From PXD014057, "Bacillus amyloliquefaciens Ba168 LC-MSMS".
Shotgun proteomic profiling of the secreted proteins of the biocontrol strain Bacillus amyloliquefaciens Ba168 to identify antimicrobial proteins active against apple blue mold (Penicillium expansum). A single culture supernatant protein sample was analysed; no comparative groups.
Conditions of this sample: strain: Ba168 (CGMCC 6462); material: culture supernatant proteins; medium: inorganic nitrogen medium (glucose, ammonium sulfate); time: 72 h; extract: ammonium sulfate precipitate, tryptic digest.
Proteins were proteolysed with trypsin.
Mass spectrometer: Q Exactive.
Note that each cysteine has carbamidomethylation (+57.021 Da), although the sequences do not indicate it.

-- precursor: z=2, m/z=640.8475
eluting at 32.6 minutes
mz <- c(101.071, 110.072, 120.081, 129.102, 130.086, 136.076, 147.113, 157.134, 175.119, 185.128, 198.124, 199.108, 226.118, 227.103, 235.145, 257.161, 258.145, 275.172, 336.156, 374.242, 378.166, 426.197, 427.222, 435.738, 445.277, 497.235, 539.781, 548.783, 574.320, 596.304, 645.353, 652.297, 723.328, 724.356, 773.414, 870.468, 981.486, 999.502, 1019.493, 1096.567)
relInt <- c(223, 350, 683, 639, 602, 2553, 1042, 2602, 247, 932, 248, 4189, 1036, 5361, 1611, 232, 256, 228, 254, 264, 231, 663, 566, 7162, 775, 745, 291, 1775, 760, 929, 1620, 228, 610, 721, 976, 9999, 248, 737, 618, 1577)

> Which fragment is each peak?
147.113 → y1 +K
275.172 → y2 +Q
374.242 → y3 +V
445.277 → y4 +A
574.320 → y5 +E
645.353 → y6 +A
773.414 → y7 +Q
870.468 → y8 +P
435.738 → y8(2+)
999.502 → y9 +E
1096.567 → y10 +P
548.783 → y10(2+)
185.128 → b2 +AL
129.102 → y1-H2O
130.086 → y1-NH3
257.161 → y2-H2O
258.145 → y2-NH3
427.222 → y8-NH3(2+)
539.781 → y10-H2O(2+)
157.134 → a2
198.124 → internal-PQ-CO
199.108 → internal-PE-CO
226.118 → internal-PQ
227.103 → internal-PE
426.197 → internal-EPQA
497.235 → internal-PQAEA
596.304 → internal-PQAEAV
652.297 → internal-PEPQAE
101.071 → immonium Q

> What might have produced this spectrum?
ALPEPQAEAVQK [99%]

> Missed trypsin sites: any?
Missed cleavages: none.

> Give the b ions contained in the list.
b2.